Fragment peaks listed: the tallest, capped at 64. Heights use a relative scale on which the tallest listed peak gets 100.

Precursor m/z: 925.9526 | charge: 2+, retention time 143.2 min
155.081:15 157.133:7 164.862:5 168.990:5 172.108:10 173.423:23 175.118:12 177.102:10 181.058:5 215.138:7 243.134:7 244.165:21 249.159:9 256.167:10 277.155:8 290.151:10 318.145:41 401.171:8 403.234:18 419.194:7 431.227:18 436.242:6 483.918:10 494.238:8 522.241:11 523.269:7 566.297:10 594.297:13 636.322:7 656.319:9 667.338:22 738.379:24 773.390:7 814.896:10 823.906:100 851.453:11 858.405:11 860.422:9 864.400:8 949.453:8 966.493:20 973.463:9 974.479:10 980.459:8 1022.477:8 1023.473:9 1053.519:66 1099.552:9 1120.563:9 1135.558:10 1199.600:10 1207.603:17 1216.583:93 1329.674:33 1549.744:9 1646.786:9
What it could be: {"GFPGYLYSDLASLYER": "50%", "GFPGYLYSDLASIYER": "50%"}
The sequence fits with Ile and with Leu.
Precursor neutral mass: 1849.891 Da
Explained peaks (best match): 155.08 PG internal; 175.12 y1+; 177.10 a2+; 249.16 YL-CO internal; 277.16 YL internal; 318.15 PGY internal; 431.23 PGYL internal; 494.24 a5+; 522.24 b5+; 667.34 y5+; 738.38 y6+; 814.90 y14-H2O++; 823.91 y14++; 851.45 y7+; 949.45 y8-NH3+; 966.49 y8+; 1053.52 y9+; 1216.58 y10+; 1329.67 y11+; 1549.74 y13+; 1646.79 y14+

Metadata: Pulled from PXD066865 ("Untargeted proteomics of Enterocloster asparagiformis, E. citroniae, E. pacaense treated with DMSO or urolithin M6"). Anaerobic cultures treated 4 h with 50 µM urolithin M6 or DMSO; cells pelleted, PBS-washed, sonicated in Tris/NaCl lysis buffer with protease inhibitors; soluble proteins analysed by untargeted LC-MS/MS on an Orbitrap Fusion. Experimental condition: material: cell lysate; treatment: vehicle (DMSO); time: 4 h. The proteins were cleaved with trypsin. Mass spectrometer: Orbitrap Fusion.